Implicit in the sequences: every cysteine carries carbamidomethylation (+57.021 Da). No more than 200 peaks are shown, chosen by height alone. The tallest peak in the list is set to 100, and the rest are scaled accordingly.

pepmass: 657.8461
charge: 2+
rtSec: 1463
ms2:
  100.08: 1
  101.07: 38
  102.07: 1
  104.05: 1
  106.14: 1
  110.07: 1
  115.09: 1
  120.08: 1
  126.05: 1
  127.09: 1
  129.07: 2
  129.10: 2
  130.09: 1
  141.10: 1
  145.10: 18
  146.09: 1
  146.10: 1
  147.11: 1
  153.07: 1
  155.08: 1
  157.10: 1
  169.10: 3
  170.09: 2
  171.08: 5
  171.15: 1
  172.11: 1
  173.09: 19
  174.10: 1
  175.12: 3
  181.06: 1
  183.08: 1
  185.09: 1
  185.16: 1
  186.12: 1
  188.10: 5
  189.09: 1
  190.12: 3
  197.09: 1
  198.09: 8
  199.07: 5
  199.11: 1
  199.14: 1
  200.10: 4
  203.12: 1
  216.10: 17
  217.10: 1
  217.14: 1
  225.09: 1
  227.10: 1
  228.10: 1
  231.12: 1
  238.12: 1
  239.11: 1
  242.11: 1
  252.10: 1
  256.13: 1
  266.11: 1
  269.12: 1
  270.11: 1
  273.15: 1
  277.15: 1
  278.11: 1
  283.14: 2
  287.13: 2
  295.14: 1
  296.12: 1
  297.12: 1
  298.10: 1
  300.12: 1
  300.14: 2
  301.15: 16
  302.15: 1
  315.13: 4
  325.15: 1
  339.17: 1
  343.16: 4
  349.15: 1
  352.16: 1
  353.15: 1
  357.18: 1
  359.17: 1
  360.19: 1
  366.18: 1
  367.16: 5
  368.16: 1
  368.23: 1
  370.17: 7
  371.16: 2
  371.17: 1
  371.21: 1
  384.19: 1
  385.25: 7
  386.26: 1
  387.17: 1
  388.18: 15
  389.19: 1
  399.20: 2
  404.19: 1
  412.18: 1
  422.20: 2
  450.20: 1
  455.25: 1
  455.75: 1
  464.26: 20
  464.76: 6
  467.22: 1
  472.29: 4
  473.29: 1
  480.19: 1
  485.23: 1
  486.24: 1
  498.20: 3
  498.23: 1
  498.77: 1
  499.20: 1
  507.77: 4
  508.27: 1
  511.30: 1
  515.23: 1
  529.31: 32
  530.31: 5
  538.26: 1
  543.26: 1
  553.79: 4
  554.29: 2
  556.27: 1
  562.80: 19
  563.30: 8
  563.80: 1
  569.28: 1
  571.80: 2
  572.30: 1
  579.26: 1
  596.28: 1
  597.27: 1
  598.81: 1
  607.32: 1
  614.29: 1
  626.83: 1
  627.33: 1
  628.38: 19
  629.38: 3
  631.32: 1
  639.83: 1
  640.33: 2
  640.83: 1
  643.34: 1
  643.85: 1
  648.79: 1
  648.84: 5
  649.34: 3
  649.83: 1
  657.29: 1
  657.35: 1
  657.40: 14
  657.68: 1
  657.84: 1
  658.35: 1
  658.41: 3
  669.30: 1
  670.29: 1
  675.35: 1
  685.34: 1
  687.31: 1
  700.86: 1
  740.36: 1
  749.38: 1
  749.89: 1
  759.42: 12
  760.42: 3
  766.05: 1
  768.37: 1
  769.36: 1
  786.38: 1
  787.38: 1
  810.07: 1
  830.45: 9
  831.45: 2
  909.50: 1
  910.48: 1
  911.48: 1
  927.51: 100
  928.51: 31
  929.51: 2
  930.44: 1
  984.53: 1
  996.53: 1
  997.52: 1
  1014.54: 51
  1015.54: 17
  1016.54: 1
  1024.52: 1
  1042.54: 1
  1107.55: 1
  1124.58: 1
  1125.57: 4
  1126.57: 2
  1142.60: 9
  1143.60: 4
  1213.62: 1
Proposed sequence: TAQSPAMVGSPIR - 0.99
Modifications: none
Elemental formula: C55H95N17O18S
Bond coverage: 11 of 12
Protein's organism: Homo sapiens
Observed mass: 1313.678 Da
Marked peaks:
* 927.51 = y9
* 1014.54 = y10
* 101.07 = imm. Q
* 529.31 = y5
* 928.51 = y9 M+1
* 464.26 = y9++
* 562.80 = y11-H2O++
* 173.09 = b2
* 628.38 = y6
* 145.10 = a2
* 216.10 = int(QS)
* 1015.54 = y10 M+1
* 301.15 = b3
* 388.18 = b4
* 759.42 = y7
* 830.45 = y8
* 1142.60 = y11
* 198.09 = int(QS-H2O)
* 563.30 = y11-H2O++ M+1
* 385.25 = y3
* 370.17 = b4-H2O
* 464.76 = y9++ M+1
* 648.84 = prec-H2O++
* 188.10 = int(QS-CO)
* 530.31 = y5 M+1
* 472.29 = y4
* 1125.57 = y11-NH3
* 200.10 = int(AQ)
* 507.77 = y10++
* 1143.60 = y11 M+1
* 629.38 = y6 M+1
* 175.12 = y1
* 169.10 = int(PA)
* 649.34 = prec-H2O++ M+1
* 760.42 = y7 M+1
* 831.45 = y8 M+1
* 300.14 = int(PAM)
* 571.80 = y11++
* 399.20 = int(PAMV)
* 287.13 = int(AQS)
* 129.10 = int(VG-CO)
* 1126.57 = y11-NH3 M+1
* 283.14 = b3-H2O
* 371.16 = b4-NH3
* 929.51 = y9 M+2
* 1124.58 = y11-H2O
* 389.19 = b4 M+1
* 256.13 = int(SPA)
* 996.53 = y10-H2O
* 657.84 = prec++
* 387.17 = int(SPAM)
* 687.31 = b7
* 498.77 = y10-H2O++
* 508.27 = y10++ M+1
* 786.38 = b8
* 273.15 = a3
* 360.19 = a4
* 302.15 = int(AMV)
* 371.21 = y7-H2O++
* 141.10 = int(PA-CO)
* 768.37 = b8-H2O
* 669.30 = b7-H2O
* 556.27 = b6
* 1016.54 = y10 M+2
* 157.10 = int(VG)
* 572.30 = y11++ M+1
* 238.12 = int(SPA-H2O)
* 368.23 = y3-NH3
* 543.26 = int(PAMVGS)
* 910.48 = y9-NH3
* 658.35 = prec++ M+1
* 997.52 = y10-NH3
* 485.23 = b5
* 467.22 = b5-H2O
* 102.07 = imm. Q M+1
* 203.12 = int(MV-CO)
* 563.80 = y11-H2O++ M+2
* 242.11 = int(GSP)
* 538.26 = b6-H2O
* 185.09 = int(SP)
* 511.30 = y5-H2O
* 386.26 = y3 M+1
* 473.29 = y4 M+1
* 909.50 = y9-H2O
* 269.12 = int(AQS-H2O)
* 146.10 = a2 M+1
* 155.08 = b2-H2O
* 217.10 = int(QS) M+1
* 174.10 = b2 M+1
* 231.12 = int(MV)
* 172.11 = int(AQ-CO)
* 930.44 = b10
* 371.17 = b4-H2O M+1
* 787.38 = b8 M+1
* 384.19 = int(AQSP)
* 607.32 = y12++
* 104.05 = imm. M
* 769.36 = b8-H2O M+1
* 359.17 = int(AMVG)

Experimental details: Source organism: Homo sapiens. Sample conditions: strain: HEK293T; material: cells. The peptides result from digestion with trypsin. Method used for fragmentation: HCD.